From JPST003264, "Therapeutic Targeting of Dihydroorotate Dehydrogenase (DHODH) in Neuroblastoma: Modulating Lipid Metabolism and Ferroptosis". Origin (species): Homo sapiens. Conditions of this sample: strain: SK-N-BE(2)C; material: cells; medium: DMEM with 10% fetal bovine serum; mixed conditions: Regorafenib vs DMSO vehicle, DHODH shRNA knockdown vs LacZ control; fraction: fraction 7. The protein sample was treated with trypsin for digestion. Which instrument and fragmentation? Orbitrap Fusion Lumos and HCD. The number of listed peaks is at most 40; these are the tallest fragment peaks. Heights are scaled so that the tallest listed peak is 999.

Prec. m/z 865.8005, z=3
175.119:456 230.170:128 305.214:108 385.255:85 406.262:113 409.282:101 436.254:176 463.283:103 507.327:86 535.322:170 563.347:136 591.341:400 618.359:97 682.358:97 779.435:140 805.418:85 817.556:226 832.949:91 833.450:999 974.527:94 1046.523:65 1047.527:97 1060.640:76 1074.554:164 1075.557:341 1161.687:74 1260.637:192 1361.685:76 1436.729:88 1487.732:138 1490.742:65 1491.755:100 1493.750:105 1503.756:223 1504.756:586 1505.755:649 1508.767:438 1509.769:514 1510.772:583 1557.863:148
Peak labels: 175.12 y1 +R; 385.26 y3 +PL; 817.56 y4 +K(+304.21); 409.28 y4^2; 1060.64 y7 +GAD; 1161.69 y8 +T; 1557.86 y12; 779.44 y12^2; 436.25 b1 +(+304.21)-M; 535.32 b2 +V; 682.36 b3 +M(+15.99); 618.36 b3-CH4SO; 974.53 b6-CH4SO; 507.33 a2; 305.21 intact tag
Candidate: (+304.21)-MVM(+15.99)IQDGPQNTGADK(+304.21)PLR, probability 99%
Modifications: a TMTpro tag on the N-terminus, oxidation on M3 and a TMTpro tag on K15
Formula: C98[13C]14H189N27[15N]4O34S2
Precursor error: -0.3 ppm
Explained intensity: 25%
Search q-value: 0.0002
Taxon: Homo sapiens
Neutral mass: 2594.380 Da
Stretches of unproven order: I4-D6, G7-N10, G12-D14, P16-L17